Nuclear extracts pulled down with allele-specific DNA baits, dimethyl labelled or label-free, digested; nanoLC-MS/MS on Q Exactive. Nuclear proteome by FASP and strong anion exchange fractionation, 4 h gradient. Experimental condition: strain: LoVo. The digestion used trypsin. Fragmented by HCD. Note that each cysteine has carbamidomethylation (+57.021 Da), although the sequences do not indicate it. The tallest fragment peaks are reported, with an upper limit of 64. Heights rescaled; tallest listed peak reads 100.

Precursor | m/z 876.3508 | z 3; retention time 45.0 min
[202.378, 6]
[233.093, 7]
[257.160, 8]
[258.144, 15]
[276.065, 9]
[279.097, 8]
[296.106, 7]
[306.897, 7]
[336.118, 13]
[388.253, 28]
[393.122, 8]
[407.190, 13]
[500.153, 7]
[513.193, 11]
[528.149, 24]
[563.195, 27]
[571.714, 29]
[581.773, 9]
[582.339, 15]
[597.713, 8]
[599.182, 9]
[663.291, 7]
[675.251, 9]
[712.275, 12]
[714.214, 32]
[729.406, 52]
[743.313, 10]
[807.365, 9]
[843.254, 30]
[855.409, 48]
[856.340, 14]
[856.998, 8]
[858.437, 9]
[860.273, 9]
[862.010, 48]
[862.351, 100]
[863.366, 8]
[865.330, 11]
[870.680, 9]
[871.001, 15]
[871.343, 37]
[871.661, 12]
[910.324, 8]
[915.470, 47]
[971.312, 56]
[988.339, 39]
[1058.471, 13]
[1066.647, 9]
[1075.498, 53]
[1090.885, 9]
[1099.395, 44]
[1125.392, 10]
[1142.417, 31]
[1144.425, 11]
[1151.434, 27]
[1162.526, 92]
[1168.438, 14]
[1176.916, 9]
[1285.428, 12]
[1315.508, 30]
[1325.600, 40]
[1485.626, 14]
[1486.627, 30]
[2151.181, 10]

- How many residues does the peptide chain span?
  It has 21 residues.

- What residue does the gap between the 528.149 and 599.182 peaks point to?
  With a residue mass of 71.037, alanine (A) matches the gap of 71.033.

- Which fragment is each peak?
  257.160 y2-H2O; 258.144 y2-NH3; 276.065 b2; 388.253 y3; 500.153 a4; 528.149 b4; 563.195 b9-NH3^2; 571.714 b9^2; 581.773 y10^2; 582.339 y5; 599.182 b5; 663.291 y11^2; 714.214 b6; 729.406 y6; 743.313 y12^2; 843.254 b7; 858.437 y7; 870.680 precursor-NH3^3; 915.470 y8; 971.312 b8; 1058.471 y9-NH3; 1075.498 y9; 1125.392 b9-NH3; 1142.417 b9; 1162.526 y10; 1168.438 b19-NH3^2; 1176.916 b19^2; 1285.428 b10-NH3; 1325.600 y11; 1485.626 y12

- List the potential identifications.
  DCDHADEQK(+43.01)CYSCGEFGHIQK
How sure: almost certain

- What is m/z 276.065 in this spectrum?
  m/z 276.065 is due to b2, that is, the first 2 residues (DC), charge 1+.

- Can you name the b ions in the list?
  b2, b4, b5, b6, b7, b8, b9 and b19.

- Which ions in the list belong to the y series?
  y3, y5, y6, y7, y8, y9, y10, y11 and y12.

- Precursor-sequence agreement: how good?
  Error in ppm: +1.3 (calculated m/z 876.3497).